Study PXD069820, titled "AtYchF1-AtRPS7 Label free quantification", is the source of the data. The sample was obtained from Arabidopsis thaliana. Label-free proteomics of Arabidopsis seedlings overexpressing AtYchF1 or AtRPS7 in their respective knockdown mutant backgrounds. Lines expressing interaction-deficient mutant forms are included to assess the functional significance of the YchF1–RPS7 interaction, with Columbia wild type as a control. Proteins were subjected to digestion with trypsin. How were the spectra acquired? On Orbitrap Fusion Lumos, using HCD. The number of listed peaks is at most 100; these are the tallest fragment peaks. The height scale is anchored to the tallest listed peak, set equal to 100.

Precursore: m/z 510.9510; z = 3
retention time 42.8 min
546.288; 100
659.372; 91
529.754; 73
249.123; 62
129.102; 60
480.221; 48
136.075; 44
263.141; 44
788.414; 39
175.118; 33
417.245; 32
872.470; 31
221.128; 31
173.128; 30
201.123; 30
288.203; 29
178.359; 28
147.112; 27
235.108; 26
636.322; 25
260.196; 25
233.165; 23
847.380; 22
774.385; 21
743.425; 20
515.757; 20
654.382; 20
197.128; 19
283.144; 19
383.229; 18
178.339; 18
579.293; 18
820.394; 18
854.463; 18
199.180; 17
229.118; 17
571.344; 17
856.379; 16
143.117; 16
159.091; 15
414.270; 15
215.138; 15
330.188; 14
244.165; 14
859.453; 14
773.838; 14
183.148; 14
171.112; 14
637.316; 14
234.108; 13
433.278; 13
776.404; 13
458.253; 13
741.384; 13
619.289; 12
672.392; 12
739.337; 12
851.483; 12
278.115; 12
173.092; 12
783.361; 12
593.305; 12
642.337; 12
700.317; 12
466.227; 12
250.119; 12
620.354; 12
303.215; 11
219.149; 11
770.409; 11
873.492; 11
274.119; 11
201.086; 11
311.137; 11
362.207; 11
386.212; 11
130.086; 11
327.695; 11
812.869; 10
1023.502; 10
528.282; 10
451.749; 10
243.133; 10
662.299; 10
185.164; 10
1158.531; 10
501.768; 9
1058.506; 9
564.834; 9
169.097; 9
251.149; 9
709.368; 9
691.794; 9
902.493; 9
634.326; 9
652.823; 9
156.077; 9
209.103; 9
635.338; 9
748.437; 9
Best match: KIESLTAEIEELR - secure
Formula: C66H115N17O24
Monoisotopic mass: 1529.8301 Da
Precursor mass error: +0.7 ppm
Intensity explained: 27%
Backbone bonds with an ion: 8 of 12
Residues whose order the peaks leave open: K1-L5
Fragment annotation:
ion	m/z
y1	175.12
y2	288.20
y3	417.25
y4	546.29
y5	659.37
y5^2	330.19
y6	788.41
y7	859.45
b5	571.34
b6	672.39
b7	743.43
b8	872.47
y4-18	528.28
y6-18	770.41
y11-18^2	636.32
b6-18	654.38
b6-18^2	327.70
b8-18	854.46